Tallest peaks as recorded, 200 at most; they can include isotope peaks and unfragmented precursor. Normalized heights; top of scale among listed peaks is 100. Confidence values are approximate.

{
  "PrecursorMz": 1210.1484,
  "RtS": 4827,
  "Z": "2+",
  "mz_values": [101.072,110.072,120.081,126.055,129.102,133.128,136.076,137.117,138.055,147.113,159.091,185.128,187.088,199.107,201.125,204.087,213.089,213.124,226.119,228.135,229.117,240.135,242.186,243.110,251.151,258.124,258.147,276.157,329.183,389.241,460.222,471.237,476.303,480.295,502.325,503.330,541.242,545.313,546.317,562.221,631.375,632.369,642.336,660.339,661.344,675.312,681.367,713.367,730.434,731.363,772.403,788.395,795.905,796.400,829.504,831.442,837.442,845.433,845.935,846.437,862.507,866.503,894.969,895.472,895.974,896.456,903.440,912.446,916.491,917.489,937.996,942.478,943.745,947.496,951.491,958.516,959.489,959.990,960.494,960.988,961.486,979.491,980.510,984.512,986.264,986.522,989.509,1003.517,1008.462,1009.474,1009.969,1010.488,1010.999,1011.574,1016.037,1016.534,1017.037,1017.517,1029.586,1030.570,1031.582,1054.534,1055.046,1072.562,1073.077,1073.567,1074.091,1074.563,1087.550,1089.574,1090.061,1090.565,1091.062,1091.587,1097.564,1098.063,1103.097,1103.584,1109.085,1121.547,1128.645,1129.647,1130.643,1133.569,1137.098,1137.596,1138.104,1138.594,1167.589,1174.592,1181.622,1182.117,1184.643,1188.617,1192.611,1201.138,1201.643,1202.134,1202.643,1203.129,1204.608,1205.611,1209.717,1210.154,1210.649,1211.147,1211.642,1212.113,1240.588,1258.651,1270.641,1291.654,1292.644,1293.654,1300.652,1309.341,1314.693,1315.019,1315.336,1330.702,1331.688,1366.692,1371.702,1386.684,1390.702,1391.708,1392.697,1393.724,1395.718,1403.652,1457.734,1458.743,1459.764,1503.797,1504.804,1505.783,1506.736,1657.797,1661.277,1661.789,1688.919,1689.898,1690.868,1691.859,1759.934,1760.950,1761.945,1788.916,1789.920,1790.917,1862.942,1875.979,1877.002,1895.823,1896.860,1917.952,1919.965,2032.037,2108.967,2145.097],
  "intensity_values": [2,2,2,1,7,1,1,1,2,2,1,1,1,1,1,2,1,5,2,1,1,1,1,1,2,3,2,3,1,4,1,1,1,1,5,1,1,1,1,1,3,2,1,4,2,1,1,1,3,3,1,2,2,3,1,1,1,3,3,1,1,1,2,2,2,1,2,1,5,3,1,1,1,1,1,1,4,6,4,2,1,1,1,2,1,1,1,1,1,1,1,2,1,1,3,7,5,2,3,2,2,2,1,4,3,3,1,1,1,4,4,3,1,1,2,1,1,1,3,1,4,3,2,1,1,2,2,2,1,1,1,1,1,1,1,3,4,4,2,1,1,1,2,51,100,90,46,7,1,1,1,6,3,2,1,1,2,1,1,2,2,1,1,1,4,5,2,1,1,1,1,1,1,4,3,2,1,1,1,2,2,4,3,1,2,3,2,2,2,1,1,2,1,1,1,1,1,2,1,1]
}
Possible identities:
1. LKATMDAGKLVSDEMVVELIEK 99%
Molecular formula: C105H183N25O35S2
Calculated mass: 2418.2750 Da
Precursor mass error: +3.0 ppm
Explained intensity: 76%
Backbone bonds with an ion: 19 of 21
Taxon: Homo sapiens
Measured neutral mass: 2418.282 Da
Residues the ladder does not order: L1-K2, A3-T4
Ions assigned:
y1-H2O 129.102
y1 147.113
internal-VE-CO 201.125
internal-VE 229.117
b2 242.186
y2-H2O 258.147
y2 276.157
y3 389.241
y4 502.325
y4 M+1 503.330
b5 545.313
b5 M+1 546.317
y5 631.375
b6-H2O 642.336
b6 660.339
b6 M+1 661.344
b7-H2O 713.367
y6 730.434
b7 731.363
b8 788.395
b15(2+) 795.905
b15(2+) M+1 796.400
y7 829.504
b16(2+) 845.433
b16(2+) M+1 845.935
b16(2+) M+2 846.437
b17(2+) 894.969
b17(2+) M+1 895.472
b17(2+) M+2 895.974
b9 916.491
b9 M+1 917.489
y17(2+) 937.996
b18(2+) 959.489
b18(2+) M+1 959.990
b18(2+) M+2 960.494
b18(2+) M+3 960.988
y18(2+) 1003.517
b10-H2O 1011.574
b19(2+) 1016.037
b19(2+) M+1 1016.534
b19(2+) M+2 1017.037
b10 1029.586
b20(2+) 1072.562
y9 1089.574
b11 1128.645
b11 M+1 1129.647
b11 M+2 1130.643
b21(2+) 1137.098
b21(2+) M+1 1137.596
b21(2+) M+2 1138.104
precursor-H2O(2+) 1201.138
precursor-H2O(2+) M+1 1201.643
precursor-H2O(2+) M+2 1202.134
precursor-H2O(2+) M+3 1202.643
y10 1204.608
y10 M+1 1205.611
precursor(2+) 1210.154
precursor(2+) M+1 1210.649
precursor(2+) M+2 1211.147
precursor(2+) M+3 1211.642
y11 1291.654
b13 1330.702
y12 1390.702
y12 M+1 1391.708
b14 1459.764
y13 1503.797
y13 M+1 1504.804
y15 1688.919
y16 1759.934
y16 M+1 1760.950
y16 M+2 1761.945
b17 1788.916
b17 M+1 1789.920
b17 M+2 1790.917
b18 1917.952

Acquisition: Sample species: Homo sapiens. Conditions of this sample: extract: whole proteome; method: triplex SILAC (light/medium/heavy), basic reversed-phase fractionation, Q Exactive; silac mix: light DMSO, medium lenalidomide 1 uM, heavy lenalidomide 10 uM; fraction: 09. The proteins had been digested by trypsin. Fragmentation by HCD.